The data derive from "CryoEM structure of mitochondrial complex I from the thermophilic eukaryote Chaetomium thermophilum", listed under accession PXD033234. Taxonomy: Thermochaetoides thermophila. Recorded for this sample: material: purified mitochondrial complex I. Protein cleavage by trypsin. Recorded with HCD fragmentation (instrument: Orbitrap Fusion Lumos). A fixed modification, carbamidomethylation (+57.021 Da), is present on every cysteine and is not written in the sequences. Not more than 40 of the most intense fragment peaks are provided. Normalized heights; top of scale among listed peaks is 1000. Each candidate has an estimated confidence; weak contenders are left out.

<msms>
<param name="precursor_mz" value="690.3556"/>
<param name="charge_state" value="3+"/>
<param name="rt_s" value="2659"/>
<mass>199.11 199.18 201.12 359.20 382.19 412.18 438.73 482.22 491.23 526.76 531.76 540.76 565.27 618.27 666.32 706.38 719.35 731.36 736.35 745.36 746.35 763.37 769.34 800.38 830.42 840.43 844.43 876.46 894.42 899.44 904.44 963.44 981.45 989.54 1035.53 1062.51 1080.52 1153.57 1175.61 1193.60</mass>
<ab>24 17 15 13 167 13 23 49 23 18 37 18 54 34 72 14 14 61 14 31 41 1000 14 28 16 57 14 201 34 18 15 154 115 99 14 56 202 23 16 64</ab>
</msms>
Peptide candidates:
  SASEKDIYSVILPTFNER: 99%
PTMs: none; Elemental formula: C92H145N23O31; Calculated monoisotopic mass: 2068.0477 Da; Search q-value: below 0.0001; Protein match: Dolichol-phosphate mannosyltransferase subunit 1 (CTHT_0030470, G0S3S5); Measured neutral mass: 2068.045 Da; Residues whose order the peaks leave open: S1-D6, F15-R18
Fragment ions:
* 763.37 = y6
* 1080.52 = b10
* 876.46 = y7
* 382.19 = y6++
* 963.44 = b9-H2O
* 981.45 = b9
* 989.54 = y8
* 666.32 = y5
* 1193.60 = b11
* 731.36 = b7
* 1062.51 = b10-H2O
* 565.27 = y4
* 482.22 = b9-H2O++
* 746.35 = y6-NH3
* 531.76 = b10-H2O++
* 894.42 = b8
* 618.27 = b6
* 745.36 = y6-H2O
* 199.11 = internal PT
* 491.23 = b9++
* 438.73 = y7++
* 540.76 = b10++